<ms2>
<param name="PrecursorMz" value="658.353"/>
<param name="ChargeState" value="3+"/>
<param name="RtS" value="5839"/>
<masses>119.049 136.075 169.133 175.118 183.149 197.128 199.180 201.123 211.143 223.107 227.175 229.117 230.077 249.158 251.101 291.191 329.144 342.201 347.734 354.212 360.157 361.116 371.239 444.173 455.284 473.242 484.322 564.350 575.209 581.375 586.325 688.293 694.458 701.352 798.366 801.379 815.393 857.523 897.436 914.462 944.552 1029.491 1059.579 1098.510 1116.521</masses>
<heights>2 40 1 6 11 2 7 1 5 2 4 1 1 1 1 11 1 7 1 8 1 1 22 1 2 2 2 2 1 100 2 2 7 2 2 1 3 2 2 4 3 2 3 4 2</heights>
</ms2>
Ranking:
1. ILDLMDNVDSYIPIPVR, 99%
Modifications: none
Elemental formula: C89H145N21O27S
Calculated mass: 1972.0339 Da
Intensity explained: 97%
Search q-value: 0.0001
Observed mass: 1972.037 Da
Order not fixed by the main ion series: P15-V16
Annotation:
175.118 → y1
371.239 → y3
484.322 → y4
581.375 → y5
291.191 → y5++
694.458 → y6
347.734 → y6++
857.523 → y7
944.552 → y8
1059.579 → y9
227.175 → b2
342.201 → b3
455.284 → b4
586.325 → b5
701.352 → b6
815.393 → b7
914.462 → b8
1029.491 → b9
1116.521 → b10
354.212 → y3-NH3
564.350 → y5-NH3
798.366 → b7-NH3
897.436 → b8-NH3
1098.510 → b10-H2O
199.180 → a2
169.133 → int(PV-CO)
183.149 → int(IP-CO)
197.128 → int(PV)
201.123 → int(LD-CO)
211.143 → int(IP)
223.107 → int(SY-CO)
229.117 → int(LD)
230.077 → int(DN)
251.101 → int(SY)
329.144 → int(DNV)
360.157 → int(DLM)
361.116 → int(MDN)
444.173 → int(DNVD)
473.242 → int(LDLM)
136.075 → immonium Y

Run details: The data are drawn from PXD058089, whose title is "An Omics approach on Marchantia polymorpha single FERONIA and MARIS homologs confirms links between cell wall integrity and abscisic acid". Sample species: Marchantia polymorpha. Experimental condition: run type: fraction series; material: thallus with rhizoids; pooled conditions: Tak-1, Tak-2, Mpfer-1, Mpmri-1; extract: strong cation exchange fractionation; fraction: SCX fraction 7. For digestion, trypsin was used. Spectra from Q Exactive Plus, fragmentation method HCD.